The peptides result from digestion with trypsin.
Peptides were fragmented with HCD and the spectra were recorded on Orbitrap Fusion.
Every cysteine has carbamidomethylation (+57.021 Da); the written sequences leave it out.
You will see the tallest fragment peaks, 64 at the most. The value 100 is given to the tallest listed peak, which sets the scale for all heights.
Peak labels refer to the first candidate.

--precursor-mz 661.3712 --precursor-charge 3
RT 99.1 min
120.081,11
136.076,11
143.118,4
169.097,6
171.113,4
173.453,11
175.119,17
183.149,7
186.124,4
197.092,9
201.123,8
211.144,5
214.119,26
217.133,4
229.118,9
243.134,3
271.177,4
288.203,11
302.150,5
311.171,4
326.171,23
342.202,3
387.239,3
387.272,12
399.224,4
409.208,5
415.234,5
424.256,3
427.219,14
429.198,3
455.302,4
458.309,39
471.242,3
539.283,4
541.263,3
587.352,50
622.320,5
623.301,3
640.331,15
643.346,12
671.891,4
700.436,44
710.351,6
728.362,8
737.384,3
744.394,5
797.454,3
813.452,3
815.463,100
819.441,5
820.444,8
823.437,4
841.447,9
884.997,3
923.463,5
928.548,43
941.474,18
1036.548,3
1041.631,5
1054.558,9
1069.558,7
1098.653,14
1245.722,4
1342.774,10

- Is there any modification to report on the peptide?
  No, none.

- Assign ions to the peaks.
  m/z 120.081: Imm-F
m/z 143.118: internal-GL-CO
m/z 171.113: internal-GL
m/z 175.119: y1
m/z 183.149: internal-PL-CO
m/z 186.124: a2
m/z 197.092: b2-NH3
m/z 201.123: internal-LD-CO
m/z 211.144: internal-PL
m/z 214.119: b2
m/z 229.118: internal-LD
m/z 243.134: internal-LE
m/z 271.177: y2-NH3
m/z 288.203: y2
m/z 302.150: internal-PFG
m/z 311.171: b3
m/z 326.171: internal-PLD
m/z 342.202: internal-LLD
m/z 387.272: y3
m/z 399.224: internal-GLLD
m/z 415.234: internal-PFGL
m/z 424.256: b4
m/z 427.219: internal-PLDT
m/z 429.198: internal-DLEA
m/z 458.309: y4
m/z 539.283: b5
m/z 587.352: y5
m/z 622.320: b6-H2O
m/z 623.301: b6-NH3
m/z 640.331: b6
m/z 643.346: internal-PFGLLD
m/z 671.891: y12^2
m/z 700.436: y6
m/z 737.384: b7
m/z 797.454: y7-H2O
m/z 815.463: y7
m/z 884.997: y16^2
m/z 923.463: b9-H2O
m/z 928.548: y8
m/z 941.474: b9
m/z 1036.548: b10-H2O
m/z 1041.631: y9
m/z 1054.558: b10
m/z 1098.653: y10
m/z 1245.722: y11
m/z 1342.774: y12

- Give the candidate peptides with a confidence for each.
  VNPLDTPFGLLDLEAVIR
Match probability: 99%

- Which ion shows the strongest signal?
  It is y7 at m/z 815.463: the last 7 residues (DLEAVIR), charge 1+.

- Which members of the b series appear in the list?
  b2, b3, b4, b5, b6, b7, b9 and b10.

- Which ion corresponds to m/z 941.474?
  The peak at m/z 941.474 is assigned to b9, which represents the first 9 residues (VNPLDTPFG), charge 1+.